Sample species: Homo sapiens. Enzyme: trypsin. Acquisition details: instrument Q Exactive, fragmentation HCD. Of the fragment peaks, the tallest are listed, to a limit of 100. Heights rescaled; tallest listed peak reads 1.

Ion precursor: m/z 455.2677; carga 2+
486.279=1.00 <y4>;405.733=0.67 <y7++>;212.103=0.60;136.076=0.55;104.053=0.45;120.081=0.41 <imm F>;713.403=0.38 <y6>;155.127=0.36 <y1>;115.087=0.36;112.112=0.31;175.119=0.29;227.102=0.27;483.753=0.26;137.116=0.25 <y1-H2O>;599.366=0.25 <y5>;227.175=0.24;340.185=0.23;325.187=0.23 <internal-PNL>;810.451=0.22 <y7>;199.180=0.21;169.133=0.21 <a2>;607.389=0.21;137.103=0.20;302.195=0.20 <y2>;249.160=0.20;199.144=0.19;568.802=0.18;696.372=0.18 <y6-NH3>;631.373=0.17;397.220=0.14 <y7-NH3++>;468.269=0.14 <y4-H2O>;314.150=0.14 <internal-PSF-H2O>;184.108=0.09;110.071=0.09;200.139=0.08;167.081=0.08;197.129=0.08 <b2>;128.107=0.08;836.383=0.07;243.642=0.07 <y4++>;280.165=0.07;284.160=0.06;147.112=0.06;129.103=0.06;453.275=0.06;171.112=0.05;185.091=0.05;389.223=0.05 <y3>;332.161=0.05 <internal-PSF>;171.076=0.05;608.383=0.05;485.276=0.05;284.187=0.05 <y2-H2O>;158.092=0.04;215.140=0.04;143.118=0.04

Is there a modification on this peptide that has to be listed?
Yes, it has a heavy SILAC label on K8.

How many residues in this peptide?
The peptide has 8 residues.

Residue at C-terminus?
That is lysine (K).

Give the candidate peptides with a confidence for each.
* VPNLPSFK(+8) (prob. 0.99)

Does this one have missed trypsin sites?
None were missed.

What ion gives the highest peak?
m/z 486.279 is assigned as y4, that is, the last 4 residues (PSFK), charge 1+.

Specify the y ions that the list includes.
y1, y2, y3, y4, y5, y6 and y7.